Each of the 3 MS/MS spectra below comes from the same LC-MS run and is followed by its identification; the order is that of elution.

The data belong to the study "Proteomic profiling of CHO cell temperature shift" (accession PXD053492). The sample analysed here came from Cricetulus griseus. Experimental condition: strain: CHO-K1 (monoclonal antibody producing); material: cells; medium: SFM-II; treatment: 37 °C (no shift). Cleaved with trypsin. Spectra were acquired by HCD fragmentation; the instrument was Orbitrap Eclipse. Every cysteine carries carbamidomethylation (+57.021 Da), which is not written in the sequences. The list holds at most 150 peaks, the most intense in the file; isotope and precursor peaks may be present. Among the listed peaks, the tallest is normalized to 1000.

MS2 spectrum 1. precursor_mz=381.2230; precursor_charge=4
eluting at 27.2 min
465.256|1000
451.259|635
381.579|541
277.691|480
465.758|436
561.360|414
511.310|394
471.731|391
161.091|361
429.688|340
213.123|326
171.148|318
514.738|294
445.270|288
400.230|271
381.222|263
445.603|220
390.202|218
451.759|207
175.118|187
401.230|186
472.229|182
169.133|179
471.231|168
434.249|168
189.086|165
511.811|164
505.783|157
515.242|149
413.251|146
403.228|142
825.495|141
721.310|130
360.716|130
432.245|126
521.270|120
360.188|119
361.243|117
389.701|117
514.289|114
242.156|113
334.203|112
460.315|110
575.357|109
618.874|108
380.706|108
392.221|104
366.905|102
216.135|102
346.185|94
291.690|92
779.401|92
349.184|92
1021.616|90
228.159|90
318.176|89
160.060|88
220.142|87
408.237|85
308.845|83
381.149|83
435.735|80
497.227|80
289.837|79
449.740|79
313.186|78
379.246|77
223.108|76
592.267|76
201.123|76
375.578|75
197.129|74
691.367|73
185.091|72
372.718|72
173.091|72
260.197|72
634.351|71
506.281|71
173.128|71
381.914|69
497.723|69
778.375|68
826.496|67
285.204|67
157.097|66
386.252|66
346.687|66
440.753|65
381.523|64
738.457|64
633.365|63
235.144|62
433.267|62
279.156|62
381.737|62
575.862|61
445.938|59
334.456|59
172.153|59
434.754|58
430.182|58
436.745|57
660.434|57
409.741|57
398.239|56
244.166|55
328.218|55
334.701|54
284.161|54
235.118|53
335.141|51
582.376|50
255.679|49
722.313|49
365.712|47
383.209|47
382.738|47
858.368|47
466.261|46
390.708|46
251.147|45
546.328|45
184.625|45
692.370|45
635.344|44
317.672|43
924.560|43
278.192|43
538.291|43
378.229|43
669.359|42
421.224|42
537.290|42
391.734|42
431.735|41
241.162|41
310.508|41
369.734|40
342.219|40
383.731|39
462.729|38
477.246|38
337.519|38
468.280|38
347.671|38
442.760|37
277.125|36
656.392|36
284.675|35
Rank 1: TSPSKPVSALRPGPK, 99%
Annotation: 161.09 a(2) | 189.09 b(2) | 244.17 y(2) | 284.16 y(3)-NH3 | 334.20 y(13)(4+) | 334.46 y(13)(4+) M+1 | 369.73 y(7)(2+) | 381.22 precursor(4+) | 398.24 y(4) | 413.25 y(8)(2+) | 445.27 y(13)(3+) | 445.60 y(13)(3+) M+1 | 445.94 y(13)(3+) M+2 | 511.31 y(10)(2+) | 511.81 y(10)(2+) M+1 | 575.36 y(11)(2+) | 575.86 y(11)(2+) M+1 | 618.87 y(12)(2+) | 738.46 y(7) | 825.50 y(8) | 826.50 y(8) M+1 | 924.56 y(9) | 1021.62 y(10)
Likely co-fragmented peptide: RKTPVTVTLK (3+, m/z 381.58): 260.20 y(2) | 285.20 b(2) | 361.24 y(3) | 386.25 b(3) | 460.32 y(4) | 561.36 y(5) | 582.38 b(5)

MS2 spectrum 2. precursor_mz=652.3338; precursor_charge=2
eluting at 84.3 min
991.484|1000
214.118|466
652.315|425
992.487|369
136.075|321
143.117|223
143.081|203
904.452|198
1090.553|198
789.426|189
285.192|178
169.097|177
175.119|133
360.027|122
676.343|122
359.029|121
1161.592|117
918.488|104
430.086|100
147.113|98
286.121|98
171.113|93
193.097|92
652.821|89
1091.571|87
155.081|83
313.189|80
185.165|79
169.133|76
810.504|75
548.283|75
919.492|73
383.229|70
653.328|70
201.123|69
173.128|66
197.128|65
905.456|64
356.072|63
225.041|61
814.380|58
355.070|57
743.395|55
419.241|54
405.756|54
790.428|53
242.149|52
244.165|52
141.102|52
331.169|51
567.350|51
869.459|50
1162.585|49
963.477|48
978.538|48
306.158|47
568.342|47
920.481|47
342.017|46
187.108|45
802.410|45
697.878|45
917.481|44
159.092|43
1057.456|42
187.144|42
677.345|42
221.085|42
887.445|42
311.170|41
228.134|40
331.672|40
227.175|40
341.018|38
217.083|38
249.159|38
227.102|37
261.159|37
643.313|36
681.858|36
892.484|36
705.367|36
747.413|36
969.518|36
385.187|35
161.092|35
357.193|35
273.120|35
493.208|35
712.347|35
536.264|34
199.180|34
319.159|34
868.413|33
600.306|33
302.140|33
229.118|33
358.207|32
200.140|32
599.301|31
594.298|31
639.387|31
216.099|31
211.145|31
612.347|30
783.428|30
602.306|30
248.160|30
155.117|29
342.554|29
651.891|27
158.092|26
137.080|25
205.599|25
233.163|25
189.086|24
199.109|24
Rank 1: AAAVSDIQELMR, 99%
Annotation: 143.08 b(2) | 158.09 y(1)-NH3 | 175.12 y(1) | 214.12 b(3) | 242.15 internal AAV | 285.19 a(4) | 306.16 y(2) | 313.19 b(4) | 419.24 y(3) | 548.28 y(4) | 676.34 y(5) | 677.35 y(5) M+1 | 789.43 y(6) | 790.43 y(6) M+1 | 904.45 y(7) | 905.46 y(7) M+1 | 991.48 y(8) | 992.49 y(8) M+1 | 1090.55 y(9) | 1161.59 y(10)

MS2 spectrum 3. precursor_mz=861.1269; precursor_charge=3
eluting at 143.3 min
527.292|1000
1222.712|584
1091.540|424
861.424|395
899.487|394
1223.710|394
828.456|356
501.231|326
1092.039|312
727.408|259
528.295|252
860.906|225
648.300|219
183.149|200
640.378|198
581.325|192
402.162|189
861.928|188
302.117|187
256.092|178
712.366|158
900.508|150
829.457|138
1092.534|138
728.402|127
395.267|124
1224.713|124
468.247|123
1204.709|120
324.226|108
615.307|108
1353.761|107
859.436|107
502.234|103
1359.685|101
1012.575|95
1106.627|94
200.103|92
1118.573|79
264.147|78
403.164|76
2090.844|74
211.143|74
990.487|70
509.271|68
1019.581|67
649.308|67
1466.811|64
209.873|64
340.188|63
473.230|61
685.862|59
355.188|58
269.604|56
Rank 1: DSAQVFPLEQLMPLLATSLPPASR, 90%
Annotation: 183.15 internal PL-CO | 200.10 internal AQ | 211.14 internal PL | 256.09 b(3)-H2O | 264.15 y(5)(2+) | 324.23 internal PLL | 340.19 internal PLE | 395.27 internal PLLA | 402.16 b(4) | 403.16 b(4) M+1 | 468.25 internal PLEQ | 501.23 b(5) | 502.23 internal EQLM | 527.29 y(5) | 528.30 y(5) M+1 | 581.33 internal PLEQL | 640.38 y(6) | 648.30 b(6) | 649.31 b(6) M+1 | 712.37 internal PLEQLM | 727.41 y(7) | 828.46 y(8) | 829.46 y(8) M+1 | 899.49 y(9) | 1012.58 y(10) | 1204.71 y(12)-H2O | 1222.71 y(12) | 1223.71 y(12) M+1 | 1224.71 y(12) M+2 | 1353.76 y(13)